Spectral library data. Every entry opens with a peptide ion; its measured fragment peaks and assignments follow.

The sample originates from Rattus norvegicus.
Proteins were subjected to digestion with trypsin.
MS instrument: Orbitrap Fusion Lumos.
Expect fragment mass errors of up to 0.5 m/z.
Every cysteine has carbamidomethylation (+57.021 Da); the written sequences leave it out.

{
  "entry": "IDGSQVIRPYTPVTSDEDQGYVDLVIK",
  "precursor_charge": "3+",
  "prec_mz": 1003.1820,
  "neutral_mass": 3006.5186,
  "peak_list": [[587.5, 20, "y5+"], [686.4, 22, "y6+"], [713.6, 22, "b7+"], [714.5, 20], [791.7, 25, "y14++"], [869.6, 41, "b8+"], [870.5, 24, "b8+ isotope"], [889.8, 73, "y16++"], [890.7, 27], [906.7, 51, "y8+"], [907.6, 30, "y8+ isotope"], [918.7, 35], [921.8, 17], [923.1, 26], [930.2, 34, "b17++"], [934.9, 32], [940.5, 20], [954.6, 26], [959.6, 22], [967.4, 25], [974.2, 22], [980.3, 18], [981.7, 20], [985.6, 27], [986.6, 17], [987.8, 20, "b18++"], [991.5, 17], [1026.1, 31], [1034.6, 22, "y9+"], [1051.8, 40, "b19++"], [1070.4, 77, "y19++"], [1071.2, 32], [1129.9, 19, "b10+"], [1131.9, 18], [1148.4, 100, "y20++"], [1149.4, 72], [1161.9, 42, "b21++"], [1165.3, 32], [1187.7, 36], [1193.9, 17], [1200.0, 28], [1204.8, 41, "y21++"], [1205.8, 25], [1209.2, 19], [1211.6, 28], [1230.8, 47, "b11+"], [1231.9, 30, "b11+ isotope"], [1232.8, 21], [1253.6, 18], [1254.4, 18, "y22++"], [1269.0, 19, "b23++"], [1270.8, 23], [1271.9, 51], [1278.8, 19, "y11+"], [1318.4, 17, "y23++"], [1375.0, 42, "b25++"], [1375.8, 34], [1390.8, 17], [1393.8, 21, "y12+"], [1426.9, 18, "b13+"], [1431.6, 23, "b26++"], [1432.5, 17], [1480.9, 29, "y13+"], [1582.0, 24, "y14+"]]
}
Certainty: 99%

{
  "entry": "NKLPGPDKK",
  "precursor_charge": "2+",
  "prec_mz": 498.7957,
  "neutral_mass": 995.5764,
  "peak_list": [[215.2, 4, "a2+"], [226.2, 7, "b2-NH3+"], [244.2, 48, "y4++"], [258.1, 3], [286.2, 6], [356.4, 3, "b3+"], [392.3, 3], [412.8, 3], [427.0, 4], [432.6, 3], [437.3, 4], [441.5, 24], [442.5, 5], [457.7, 2], [459.8, 3], [462.9, 3], [464.1, 3], [466.6, 5], [471.1, 4], [472.0, 3], [473.0, 3], [474.2, 3], [477.7, 3], [478.9, 3], [481.1, 4], [483.2, 4], [484.3, 3], [485.4, 3], [487.0, 10], [487.7, 5], [489.7, 25, "precursor-H2O++"], [490.6, 17], [492.4, 18, "b5-H2O+"], [539.3, 6], [543.5, 3], [565.1, 3], [566.3, 4], [585.0, 4], [586.5, 3], [587.4, 3], [592.8, 55], [601.7, 5], [607.5, 5, "b6+"], [612.5, 11], [613.5, 4], [623.6, 4], [624.8, 6], [625.5, 8], [626.5, 6], [631.0, 40], [631.9, 8], [639.7, 9], [640.5, 8], [682.6, 8], [683.5, 3], [711.6, 14], [712.5, 5], [722.5, 4, "b7+"], [736.5, 8, "y7-H2O+"], [754.5, 100, "y7+"], [755.5, 16, "y7+ isotope"], [783.5, 4], [850.6, 5, "b8+"], [851.5, 3, "b8+ isotope"]]
}
Certainty: 98%

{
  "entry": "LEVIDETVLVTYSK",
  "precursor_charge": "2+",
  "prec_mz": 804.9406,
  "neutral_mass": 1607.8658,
  "peak_list": [[397.2, 25, "y3+"], [498.3, 100, "y4+"], [499.4, 25, "y4+ isotope"], [596.4, 51], [597.4, 62, "y5+"], [675.7, 55], [676.4, 20], [710.4, 58, "y6+"], [711.4, 21, "y6+ isotope"], [734.3, 24], [742.3, 25], [754.6, 20], [760.6, 20], [766.1, 24], [769.0, 54], [770.1, 30], [772.2, 34], [773.9, 22], [774.9, 25], [776.1, 27], [778.7, 23], [783.3, 35], [784.7, 71], [786.1, 42], [787.2, 85], [788.2, 43], [789.4, 44], [790.3, 47], [791.1, 45], [792.4, 40], [793.6, 62], [794.9, 36], [796.0, 65, "precursor-H2O++"], [797.1, 29], [819.9, 21], [825.8, 22], [853.1, 29], [880.1, 27], [880.9, 21], [881.6, 31], [887.9, 28], [899.5, 29, "b8+"], [900.5, 24], [905.6, 26], [910.7, 31, "y8+"], [918.2, 23], [938.3, 21], [943.1, 24], [949.2, 20], [994.6, 24, "b9-H2O+"], [1012.6, 39, "b9+"], [1013.7, 23, "b9+ isotope"], [1039.7, 25, "y9+"], [1093.7, 32], [1111.7, 70, "b10+"], [1112.7, 32, "b10+ isotope"], [1154.6, 53, "y10+"], [1155.6, 47, "y10+ isotope"], [1191.7, 21], [1212.7, 20, "b11+"], [1267.8, 47, "y11+"], [1268.8, 28, "y11+ isotope"], [1366.8, 28, "y12+"], [1367.8, 27, "y12+ isotope"]]
}
Certainty: 99%

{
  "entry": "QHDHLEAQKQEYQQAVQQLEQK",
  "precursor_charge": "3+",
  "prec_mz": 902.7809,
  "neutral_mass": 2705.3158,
  "peak_list": [[407.3, 24], [773.7, 24], [797.2, 39], [806.2, 23], [807.0, 14], [810.2, 14], [813.0, 14], [822.7, 96], [823.5, 20], [827.9, 17], [839.5, 14], [841.4, 15], [842.9, 20], [846.3, 26], [847.9, 23], [852.8, 15], [854.1, 100], [855.2, 45], [858.7, 17], [859.6, 19], [860.6, 20], [864.5, 22], [865.5, 37], [866.5, 17], [868.1, 14], [871.0, 78], [872.4, 61, "y7+"], [873.6, 42, "b14-H2O++"], [874.7, 25], [875.7, 19], [878.4, 21], [879.3, 20], [880.2, 27], [881.2, 19], [882.6, 18, "b14++"], [884.5, 55], [885.4, 65], [886.2, 58], [888.1, 23], [890.9, 33], [891.8, 96], [892.6, 25], [942.4, 15, "b8-NH3+"], [943.5, 17, "y8+"], [959.3, 23, "b8+"], [974.1, 15, "y16++"], [975.1, 18], [1022.8, 26], [1039.0, 19, "y17++"], [1056.5, 17], [1071.7, 17, "y9+"], [1095.4, 26, "y18++ or b18++"], [1131.2, 18], [1143.5, 29], [1144.3, 30], [1163.9, 34, "y19++"], [1164.7, 16], [1208.4, 53], [1209.3, 22], [1216.9, 14, "b20++"], [1222.1, 14], [1252.2, 16], [1272.3, 38], [1273.3, 20]]
}
Certainty: 99%